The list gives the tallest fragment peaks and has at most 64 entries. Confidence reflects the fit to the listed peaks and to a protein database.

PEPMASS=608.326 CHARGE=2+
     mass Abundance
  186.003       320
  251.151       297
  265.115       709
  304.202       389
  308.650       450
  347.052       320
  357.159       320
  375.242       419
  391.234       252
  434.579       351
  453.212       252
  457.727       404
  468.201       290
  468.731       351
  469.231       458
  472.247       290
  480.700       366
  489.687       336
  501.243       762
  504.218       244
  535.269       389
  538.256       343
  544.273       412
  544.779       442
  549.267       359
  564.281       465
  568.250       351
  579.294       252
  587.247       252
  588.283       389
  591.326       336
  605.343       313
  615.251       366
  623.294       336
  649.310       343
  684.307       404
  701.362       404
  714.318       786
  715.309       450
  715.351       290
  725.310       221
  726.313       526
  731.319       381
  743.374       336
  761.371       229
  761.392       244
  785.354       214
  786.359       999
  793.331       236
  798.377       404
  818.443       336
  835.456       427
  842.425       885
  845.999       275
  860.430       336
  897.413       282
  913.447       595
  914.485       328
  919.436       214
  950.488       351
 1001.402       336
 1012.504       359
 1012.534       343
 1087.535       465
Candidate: KHDSFQVAVGK
Estimated probability: 0.99
Modifications: none | Formula: C54H86N16O16 | Monoisotopic mass: 1214.6408 Da | Backbone bonds with an ion: 7 of 10 | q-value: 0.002 | Protein match: Venom prothrombin activator porpharin-D-like (LOC113046773, A0A6P6JV63) | Protein positions: 240-250 | Precursor neutral mass: 1214.637 Da | Order not shown by the fragments: S4-V7
Peak assignments: {"b10²⁺": 535.27, "y10²⁺": 544.27, "y10²⁺ M+1": 544.78, "b6-NH3": 726.31, "y8-NH3": 818.44, "y8": 835.46, "b7": 842.43, "b8": 913.45, "y9": 950.49, "b9": 1012.53, "y10": 1087.54}

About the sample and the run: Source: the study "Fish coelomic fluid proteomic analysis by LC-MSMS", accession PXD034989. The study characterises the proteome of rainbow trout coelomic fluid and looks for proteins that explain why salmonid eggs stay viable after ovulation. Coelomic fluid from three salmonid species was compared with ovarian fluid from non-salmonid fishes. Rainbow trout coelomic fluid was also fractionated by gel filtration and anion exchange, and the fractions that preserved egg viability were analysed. The sample was digested using trypsin. Recorded on timsTOF Pro.